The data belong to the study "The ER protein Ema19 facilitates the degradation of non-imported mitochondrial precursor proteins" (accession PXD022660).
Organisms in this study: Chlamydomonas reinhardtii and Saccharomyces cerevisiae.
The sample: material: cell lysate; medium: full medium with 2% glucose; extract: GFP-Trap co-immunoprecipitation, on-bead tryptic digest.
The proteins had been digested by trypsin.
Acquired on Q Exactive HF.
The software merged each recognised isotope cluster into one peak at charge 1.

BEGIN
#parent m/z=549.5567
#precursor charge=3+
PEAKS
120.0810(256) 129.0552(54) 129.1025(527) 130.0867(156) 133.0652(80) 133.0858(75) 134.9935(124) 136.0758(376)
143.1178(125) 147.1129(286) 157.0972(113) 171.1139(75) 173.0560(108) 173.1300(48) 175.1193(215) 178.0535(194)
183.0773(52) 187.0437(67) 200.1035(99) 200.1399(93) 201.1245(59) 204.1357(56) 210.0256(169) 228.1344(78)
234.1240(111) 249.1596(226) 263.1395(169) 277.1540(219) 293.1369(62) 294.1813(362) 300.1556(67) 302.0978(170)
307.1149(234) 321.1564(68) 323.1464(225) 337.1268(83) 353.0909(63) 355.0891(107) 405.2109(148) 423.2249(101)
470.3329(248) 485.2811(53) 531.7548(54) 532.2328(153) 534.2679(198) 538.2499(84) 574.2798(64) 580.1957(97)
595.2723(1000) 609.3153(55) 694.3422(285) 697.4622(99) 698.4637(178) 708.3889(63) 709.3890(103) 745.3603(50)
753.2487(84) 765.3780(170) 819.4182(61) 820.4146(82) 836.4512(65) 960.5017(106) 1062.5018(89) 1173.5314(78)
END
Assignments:
y1 +K 147.1129
y2 +F 294.1813
y5 +ERD 694.3422
y6 +A 765.3780
y1-H2O 129.1025
y1-NH3 130.0867
y2-NH3 277.1540
Imm-F 120.0810
Imm-Y 136.0758
Assignment: [Gln->pyro-Glu]-QM[Oxidation]C[Carbamidomethyl]NYDAAERDFK
Assignment confidence: very likely, 90%
Formula: C68H99N19O25S2
Error: -1.1 ppm
Cleavages seen: 4 of 12
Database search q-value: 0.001
Taxon: Chlamydomonas reinhardtii
Order not shown by the fragments: Q1-A7, E9-D11